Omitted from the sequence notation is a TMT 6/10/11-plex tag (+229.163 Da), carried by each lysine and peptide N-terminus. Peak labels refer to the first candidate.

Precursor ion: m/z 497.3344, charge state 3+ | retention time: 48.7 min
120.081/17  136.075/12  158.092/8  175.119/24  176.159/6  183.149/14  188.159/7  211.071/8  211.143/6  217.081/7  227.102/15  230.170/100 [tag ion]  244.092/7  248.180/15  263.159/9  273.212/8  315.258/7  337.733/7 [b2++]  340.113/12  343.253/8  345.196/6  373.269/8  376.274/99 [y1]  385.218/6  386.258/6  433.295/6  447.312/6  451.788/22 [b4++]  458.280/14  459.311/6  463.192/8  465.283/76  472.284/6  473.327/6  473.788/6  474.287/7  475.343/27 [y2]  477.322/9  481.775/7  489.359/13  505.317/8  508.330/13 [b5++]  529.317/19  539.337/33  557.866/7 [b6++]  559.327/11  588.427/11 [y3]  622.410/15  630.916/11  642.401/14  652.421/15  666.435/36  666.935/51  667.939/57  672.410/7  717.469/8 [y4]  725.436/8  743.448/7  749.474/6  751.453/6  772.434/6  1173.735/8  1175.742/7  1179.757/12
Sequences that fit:
- SKVELVK, very strong
Mods: only the fixed ones | Monoisotopic mass: 1488.9848 Da | Measured neutral mass: 1488.981 Da | Residues the ladder does not order: S1-K2

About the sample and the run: Sample organism: Drosophila melanogaster. The sample: run type: fraction series; strain: w1118; material: thorax (skeletal muscle), male; mixed conditions: age 1 week and 8 weeks; fraction: 2. Proteolysis: trypsin. MS instrument: Orbitrap Fusion | fragmentation: HCD.